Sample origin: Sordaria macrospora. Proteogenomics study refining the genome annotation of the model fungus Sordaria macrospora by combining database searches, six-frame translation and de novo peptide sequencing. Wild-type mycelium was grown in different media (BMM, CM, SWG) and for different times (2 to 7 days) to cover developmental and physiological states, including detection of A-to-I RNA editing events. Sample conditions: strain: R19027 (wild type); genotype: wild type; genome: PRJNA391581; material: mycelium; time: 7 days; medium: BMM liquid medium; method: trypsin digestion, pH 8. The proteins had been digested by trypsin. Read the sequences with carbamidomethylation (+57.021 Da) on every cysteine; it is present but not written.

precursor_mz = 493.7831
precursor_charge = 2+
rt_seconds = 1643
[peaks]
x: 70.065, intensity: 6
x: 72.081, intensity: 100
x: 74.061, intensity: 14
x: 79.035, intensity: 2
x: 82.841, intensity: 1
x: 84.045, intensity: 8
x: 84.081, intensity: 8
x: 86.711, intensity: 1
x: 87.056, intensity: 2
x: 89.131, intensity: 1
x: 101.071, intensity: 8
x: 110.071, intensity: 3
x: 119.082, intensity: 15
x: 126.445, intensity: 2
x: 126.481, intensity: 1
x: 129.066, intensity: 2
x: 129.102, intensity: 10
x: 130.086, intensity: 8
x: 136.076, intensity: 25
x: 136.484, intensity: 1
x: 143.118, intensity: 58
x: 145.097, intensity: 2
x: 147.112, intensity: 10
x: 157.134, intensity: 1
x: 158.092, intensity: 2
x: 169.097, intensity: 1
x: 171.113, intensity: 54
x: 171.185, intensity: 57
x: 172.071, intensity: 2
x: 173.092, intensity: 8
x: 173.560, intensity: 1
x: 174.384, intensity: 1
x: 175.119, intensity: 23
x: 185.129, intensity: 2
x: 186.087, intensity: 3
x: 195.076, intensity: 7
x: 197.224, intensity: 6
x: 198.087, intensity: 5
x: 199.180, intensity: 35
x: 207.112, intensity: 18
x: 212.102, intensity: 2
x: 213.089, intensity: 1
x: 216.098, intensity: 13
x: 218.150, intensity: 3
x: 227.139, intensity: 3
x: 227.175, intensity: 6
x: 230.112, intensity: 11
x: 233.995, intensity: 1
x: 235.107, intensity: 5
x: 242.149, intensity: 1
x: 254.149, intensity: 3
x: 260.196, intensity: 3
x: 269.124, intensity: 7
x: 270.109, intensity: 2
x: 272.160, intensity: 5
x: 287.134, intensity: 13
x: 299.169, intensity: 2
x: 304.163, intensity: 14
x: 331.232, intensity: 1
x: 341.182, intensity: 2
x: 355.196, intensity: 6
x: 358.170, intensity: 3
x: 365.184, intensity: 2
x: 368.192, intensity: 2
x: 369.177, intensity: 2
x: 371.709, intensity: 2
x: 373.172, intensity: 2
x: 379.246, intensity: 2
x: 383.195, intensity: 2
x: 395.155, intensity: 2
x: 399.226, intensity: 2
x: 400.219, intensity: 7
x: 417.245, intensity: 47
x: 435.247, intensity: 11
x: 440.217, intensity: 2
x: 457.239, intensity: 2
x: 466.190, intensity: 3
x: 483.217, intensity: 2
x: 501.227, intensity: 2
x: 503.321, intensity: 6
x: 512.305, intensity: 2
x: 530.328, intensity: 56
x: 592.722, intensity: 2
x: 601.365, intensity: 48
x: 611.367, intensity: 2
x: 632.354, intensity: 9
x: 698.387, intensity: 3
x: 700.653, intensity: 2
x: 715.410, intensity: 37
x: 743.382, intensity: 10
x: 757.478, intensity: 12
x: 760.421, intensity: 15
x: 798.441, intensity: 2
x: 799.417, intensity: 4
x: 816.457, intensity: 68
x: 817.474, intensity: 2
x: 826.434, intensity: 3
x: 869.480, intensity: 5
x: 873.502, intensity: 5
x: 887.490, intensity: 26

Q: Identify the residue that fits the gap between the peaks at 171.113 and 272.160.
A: Difference 101.047, in line with threonine (T) (residue mass 101.048).

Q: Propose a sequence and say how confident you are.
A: VATNALLER
ID confidence: very strong

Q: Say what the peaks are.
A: 175.119 y1 | 304.163 y2 | 417.245 y3 | 530.328 y4 | 601.365 y5 | 715.410 y6 | 816.457 y7 | 887.490 y8 | 171.113 b2 | 272.160 b3 | 457.239 b5 | 158.092 y1-NH3 | 287.134 y2-NH3 | 400.219 y3-NH3 | 698.387 y6-NH3 | 798.441 y7-H2O | 869.480 y8-H2O | 435.247 y8-H2O^2+ | 254.149 b3-H2O | 368.192 b4-H2O | 369.177 b4-NH3 | 440.217 b5-NH3 | 143.118 a2 | 145.097 internal-AT-CO | 157.134 internal-AL-CO | 173.092 internal-AT | 185.129 internal-AL | 186.087 internal-NA | 198.087 internal-TN-H2O | 199.180 internal-LL-CO | 216.098 internal-TN | 227.175 internal-LL | 299.169 internal-NAL | 358.170 internal-ATNA | 72.081 Imm-V | 74.061 Imm-T | 84.045 Imm-E-H2O | 87.056 Imm-N

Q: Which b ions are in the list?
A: b2, b3 and b5.

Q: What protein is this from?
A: 5-oxoprolinase (SMACR_03136, A0A8S8ZXX1), residues 84 to 92.

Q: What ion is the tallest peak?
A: m/z 72.081 is assigned as Imm-V, that is, the immonium ion of valine.